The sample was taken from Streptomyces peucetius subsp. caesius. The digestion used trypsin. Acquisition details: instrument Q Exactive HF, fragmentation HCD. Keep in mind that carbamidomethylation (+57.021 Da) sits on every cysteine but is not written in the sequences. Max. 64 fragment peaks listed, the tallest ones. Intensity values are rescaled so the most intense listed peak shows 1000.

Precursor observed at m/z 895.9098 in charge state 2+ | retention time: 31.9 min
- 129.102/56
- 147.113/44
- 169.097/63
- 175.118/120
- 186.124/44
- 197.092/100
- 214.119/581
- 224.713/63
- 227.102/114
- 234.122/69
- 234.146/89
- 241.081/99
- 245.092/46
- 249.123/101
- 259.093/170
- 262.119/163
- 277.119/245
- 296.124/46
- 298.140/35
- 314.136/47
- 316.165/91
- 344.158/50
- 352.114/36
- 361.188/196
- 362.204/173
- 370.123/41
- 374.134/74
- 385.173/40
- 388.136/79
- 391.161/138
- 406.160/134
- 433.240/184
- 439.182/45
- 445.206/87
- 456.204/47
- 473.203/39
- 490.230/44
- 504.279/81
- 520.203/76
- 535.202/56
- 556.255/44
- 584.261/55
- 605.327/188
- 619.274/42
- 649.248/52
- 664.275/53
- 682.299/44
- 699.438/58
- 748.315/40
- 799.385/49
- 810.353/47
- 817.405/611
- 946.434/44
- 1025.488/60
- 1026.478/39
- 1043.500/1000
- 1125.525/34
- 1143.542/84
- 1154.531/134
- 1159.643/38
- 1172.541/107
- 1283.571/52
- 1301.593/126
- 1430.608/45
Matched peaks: y1 at 147.11, y2 at 234.15, y4 at 362.20, y5 at 433.24, y6 at 504.28, y7 at 605.33, y9 at 817.41, y11 at 1043.50, y12 at 1172.54, y13 at 1301.59, b2 at 214.12, b3 at 361.19, b4 at 490.23, b5 at 619.27, b6 at 748.32, y1-H2O at 129.10, y11-H2O at 1025.49, y11-NH3 at 1026.48, y12-H2O at 1154.53, y13-H2O at 1283.57, b2-NH3 at 197.09, b3-NH3 at 344.16, b4-NH3 at 473.20, a2 at 186.12, int. EP at 227.10, int. NF-CO at 234.12, int. EE-H2O at 241.08, int. FE-CO at 249.12, int. EE at 259.09, int. NF at 262.12, int. FE at 277.12, int. PDT-H2O at 296.12, int. PDT at 314.14, int. EEE-H2O at 370.12, int. PDTA at 385.17, int. EEE at 388.14, int. NFE at 391.16, int. FEE at 406.16, int. PEPD at 439.18, int. NFEE at 520.20, int. FEEE at 535.20
Best candidate: VNFEEEPEPDTAAGASK
Certainty: confident, 99%
Calculated monoisotopic mass: 1789.8006 Da
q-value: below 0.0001
Observed mass: 1789.805 Da